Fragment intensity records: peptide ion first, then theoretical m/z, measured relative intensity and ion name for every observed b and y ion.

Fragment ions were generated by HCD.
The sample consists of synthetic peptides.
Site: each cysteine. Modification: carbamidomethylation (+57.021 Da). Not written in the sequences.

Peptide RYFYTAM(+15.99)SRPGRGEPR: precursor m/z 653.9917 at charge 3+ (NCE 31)
175.119[12] y_1
272.172[100] y_2
458.236[11] y_4
462.760[4] y_8++
506.276[5] y_9++
596.782[27] b_9++
731.351[4] b_5
768.411[7] y_7
780.380[13] b_13++
844.902[29] b_14++
893.428[3] b_15++
902.433[9] y_15++

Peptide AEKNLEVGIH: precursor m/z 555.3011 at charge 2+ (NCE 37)
156.077[100] y_1
201.087[6] b_2
269.161[8] y_2
326.182[20] y_3
329.182[2] b_3
425.251[16] y_4
443.225[7] b_4
455.261[5] y_8++
519.783[1] y_9++
554.293[8] y_5
556.309[2] b_5
667.377[8] y_6
685.352[2] b_6
781.420[11] y_7
784.420[1] b_7
841.441[1] b_8
909.515[4] y_8

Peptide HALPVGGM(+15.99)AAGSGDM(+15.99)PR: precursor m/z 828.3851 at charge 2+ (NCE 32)
175.119[2] y_1
209.103[100] b_2
272.172[4] y_2
322.187[58] b_3
419.207[11] y_3
518.309[5] b_5
569.734[1] y_12++
575.330[1] b_6
591.255[2] y_5
632.352[1] b_7
667.795[15] y_14++
678.288[1] y_6
724.337[8] y_15++
735.309[6] y_7
779.387[1] b_8
806.346[4] y_8
850.424[1] b_9
877.383[5] y_9
921.461[1] b_10
1024.419[1] y_10
1081.440[2] y_11
1138.462[6] y_12
1237.530[4] y_13
1237.563[4] b_14
1334.583[25] y_14
1447.667[5] y_15
1518.704[1] y_16

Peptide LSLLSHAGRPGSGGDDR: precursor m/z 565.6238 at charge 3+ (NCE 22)
175.119[11] y_1
201.123[8] b_2
290.146[53] y_2
314.207[10] b_3
427.292[7] b_4
468.275[12] b_9++
487.226[15] y_10++
514.324[2] b_5
522.745[20] y_11++
591.274[46] y_12++
634.790[69] y_13++
651.382[3] b_6
691.332[29] y_14++
703.363[100] b_15++
722.420[5] b_7
747.874[17] y_15++
760.322[7] y_8
760.876[11] b_16++

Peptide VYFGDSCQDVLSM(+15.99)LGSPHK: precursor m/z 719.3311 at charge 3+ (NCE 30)
147.113[43] y_1
263.139[81] b_2
263.143[81] y_5++
284.172[11] y_2
381.224[45] y_3
436.718[14] y_8++
468.257[41] y_4
493.260[13] y_9++
525.278[39] y_5
638.362[30] y_6
664.337[14] y_12++
785.397[23] y_7
872.429[68] y_8
873.893[41] y_16++
947.427[100] y_17++
985.514[54] y_9
1028.959[21] y_18++
1072.404[16] b_9
1084.582[19] y_10

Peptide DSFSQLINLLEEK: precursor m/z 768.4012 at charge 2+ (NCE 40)
147.113[100] y_1
203.066[51] b_2
276.155[59] y_2
350.135[31] b_3
405.198[58] y_3
437.167[23] b_4
518.282[80] y_4
631.366[31] y_5
745.409[69] y_6
858.493[86] y_7
971.577[64] y_8
1099.636[18] y_9

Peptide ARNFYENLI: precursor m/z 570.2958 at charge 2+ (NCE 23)
132.102[16] y_1
245.186[13] y_2
359.229[3] y_3
391.185[5] b_6++
448.206[38] b_7++
488.271[1] y_4
489.257[7] b_4
504.749[42] b_8++
652.320[21] b_5
781.363[28] b_6
895.406[100] b_7
1008.490[41] b_8

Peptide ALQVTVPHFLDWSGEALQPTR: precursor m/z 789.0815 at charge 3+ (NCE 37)
175.119[44] y_1
185.128[66] b_2
313.187[71] b_3
373.219[100] y_3
412.255[10] b_4
501.278[34] y_4
614.362[41] y_5
685.399[69] y_6
814.442[18] y_7
828.910[17] y_14++
871.463[68] y_8
877.436[38] y_15++
958.495[73] y_9
1144.575[68] y_10
1147.600[4] y_20++
1259.601[47] y_11
1372.686[50] y_12
1519.754[56] y_13
1656.813[12] y_14
1753.866[19] y_15

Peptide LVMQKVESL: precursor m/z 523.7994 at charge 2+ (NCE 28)
132.102[10] y_1
213.160[49] b_2
219.134[17] y_2
344.200[2] b_3
348.177[1] y_3
417.723[24] y_7++
447.245[1] y_4
458.252[1] b_8++
467.257[2] y_8++
472.259[2] b_4
575.340[21] y_5
600.354[1] b_5
699.422[5] b_6
703.398[22] y_6
828.465[9] b_7
834.439[100] y_7
915.497[5] b_8
933.507[12] y_8

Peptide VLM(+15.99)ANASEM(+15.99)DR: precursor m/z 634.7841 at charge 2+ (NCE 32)
175.119[26] y_1
213.160[46] b_2
290.146[4] y_2
360.195[43] b_3
431.232[6] b_4
437.181[9] y_3
455.190[4] y_8++
528.708[32] y_9++
545.275[5] b_5
566.224[19] y_4
585.250[24] y_10++
653.256[68] y_5
724.293[53] y_6
838.336[72] y_7
909.373[100] y_8
1056.408[50] y_9

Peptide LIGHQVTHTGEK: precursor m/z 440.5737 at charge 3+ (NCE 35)
147.113[100] y_1
167.092[31] y_3++
227.175[15] b_2
286.145[16] y_5++
333.177[27] y_3
434.225[58] y_4
518.762[38] y_9++
547.273[82] y_10++
603.815[34] y_11++
672.331[39] y_6
771.400[36] y_7
899.458[56] y_8

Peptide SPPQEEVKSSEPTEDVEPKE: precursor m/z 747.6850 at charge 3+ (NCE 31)
148.060[3] y_1
185.092[56] b_2
276.155[13] y_2
282.145[7] b_3
373.208[100] y_3
410.203[5] b_4
448.230[1] b_8++
473.722[1] y_8++
491.746[1] b_9++
502.251[10] y_4
522.248[29] y_9++
535.262[1] b_10++
539.246[4] b_5
599.783[3] b_11++
601.319[11] y_5
648.309[1] b_12++
668.289[4] b_6
698.833[1] b_13++
716.346[8] y_6
737.849[3] y_13++
763.354[1] b_14++
767.357[8] b_7
787.383[2] y_14++
820.868[5] b_15++
845.389[6] y_7
851.905[1] y_15++
870.402[1] b_16++
895.452[2] b_8
916.426[6] y_16++
934.923[1] b_17++
946.436[6] y_8
980.455[5] y_17++
982.484[1] b_9
1028.981[58] y_18++
1043.489[28] y_9
1069.516[1] b_10
1077.508[1] y_19++
1172.532[2] y_10
1198.559[6] b_11
1259.564[4] y_11
1346.596[7] y_12
1474.691[3] y_13
1573.759[1] y_14
1702.802[1] y_15

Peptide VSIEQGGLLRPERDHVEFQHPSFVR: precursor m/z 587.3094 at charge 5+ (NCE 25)
175.119[7] y_1
187.108[100] b_2
300.192[6] b_3
303.174[76] y_5++
371.703[9] y_6++
421.256[3] y_3
429.234[9] b_4
508.288[8] y_4
509.267[7] y_8++
551.946[4] y_13+++
557.293[6] b_5
573.788[6] y_9++
605.341[79] y_5
623.322[6] y_10++
671.336[6] b_7
679.345[4] y_16+++
688.360[73] b_18+++
691.852[9] y_11++
742.399[5] y_6
776.733[4] b_20+++
792.749[6] y_20+++
835.435[14] y_21+++
878.449[27] y_22+++